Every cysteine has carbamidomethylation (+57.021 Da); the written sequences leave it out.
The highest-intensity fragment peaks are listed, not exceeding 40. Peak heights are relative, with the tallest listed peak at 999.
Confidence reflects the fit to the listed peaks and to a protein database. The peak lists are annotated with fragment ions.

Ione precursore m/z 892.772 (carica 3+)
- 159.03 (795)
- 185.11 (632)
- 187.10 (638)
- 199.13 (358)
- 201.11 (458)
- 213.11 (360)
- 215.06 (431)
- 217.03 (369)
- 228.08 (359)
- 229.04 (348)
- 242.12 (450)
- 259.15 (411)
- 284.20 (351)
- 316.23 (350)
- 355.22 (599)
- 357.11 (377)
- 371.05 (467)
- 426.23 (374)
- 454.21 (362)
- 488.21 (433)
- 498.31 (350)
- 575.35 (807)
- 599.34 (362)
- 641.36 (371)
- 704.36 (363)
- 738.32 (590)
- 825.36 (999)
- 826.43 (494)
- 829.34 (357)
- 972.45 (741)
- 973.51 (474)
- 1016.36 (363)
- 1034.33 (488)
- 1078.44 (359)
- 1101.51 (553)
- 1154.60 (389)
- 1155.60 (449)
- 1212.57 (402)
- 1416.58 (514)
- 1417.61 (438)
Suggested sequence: unknown
Precursor neutral mass: 2675.294 Da

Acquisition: Sample: Homo sapiens. The spectra were recorded on Orbitrap Fusion. Fragments were measured at unit resolution, so match them within 0.5 m/z.